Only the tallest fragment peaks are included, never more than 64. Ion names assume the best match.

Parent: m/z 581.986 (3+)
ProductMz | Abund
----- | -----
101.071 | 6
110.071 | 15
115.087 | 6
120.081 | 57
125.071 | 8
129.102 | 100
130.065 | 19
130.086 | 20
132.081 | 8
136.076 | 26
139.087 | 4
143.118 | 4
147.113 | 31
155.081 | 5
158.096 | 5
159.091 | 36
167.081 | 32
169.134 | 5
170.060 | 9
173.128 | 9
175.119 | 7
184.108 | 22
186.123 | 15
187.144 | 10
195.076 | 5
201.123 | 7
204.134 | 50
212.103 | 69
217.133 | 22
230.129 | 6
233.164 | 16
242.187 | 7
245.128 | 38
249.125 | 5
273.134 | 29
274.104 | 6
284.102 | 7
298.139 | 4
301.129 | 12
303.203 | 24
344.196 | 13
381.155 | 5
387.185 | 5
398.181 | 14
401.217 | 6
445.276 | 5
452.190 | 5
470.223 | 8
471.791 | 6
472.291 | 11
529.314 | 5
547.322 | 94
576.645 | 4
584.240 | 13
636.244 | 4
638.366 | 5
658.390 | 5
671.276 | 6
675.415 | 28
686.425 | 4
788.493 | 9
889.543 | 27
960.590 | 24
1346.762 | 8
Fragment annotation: y1-18 = 129.102; y5 = 547.322; b2 = 212.103; imm F = 120.081; y2 = 204.134; internal PF = 245.128; imm W = 159.091; y1 = 147.113; internal NW-28 = 273.134; y6 = 675.415; y8 = 889.543; y3 = 303.203; y9 = 960.590; internal PF-28 = 217.133; a2 = 184.108; y1-17 = 130.086; y2-18 = 186.123; b3 = 398.181; internal PFV = 344.196; b5 = 584.240; internal NW = 301.129; internal KPFV = 472.291; y7 = 788.493; internal SL-28 = 173.128; y13 = 1346.762; internal SL = 201.123; internal LK = 242.187; b6 = 671.276; internal PFVG = 401.217; internal ADS = 274.104; y9-18^2+ = 471.791; internal ADSL = 387.185; y12^2+ = 638.366; y8^2+ = 445.276; y6-17 = 658.390; b2-17 = 195.076; b4-17 = 452.190; b3-17 = 381.155
Candidates:
- PNWADSLATLKPFVGK: 0.99
Theoretical neutral mass: 1742.9356 Da; Precursor neutral mass: 1742.936 Da; Order taken from the database: P1-N2, P12-F13

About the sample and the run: Proteolysis was carried out with trypsin. The instrument was Q Exactive. The software merged each recognised isotope cluster into one peak at charge 1.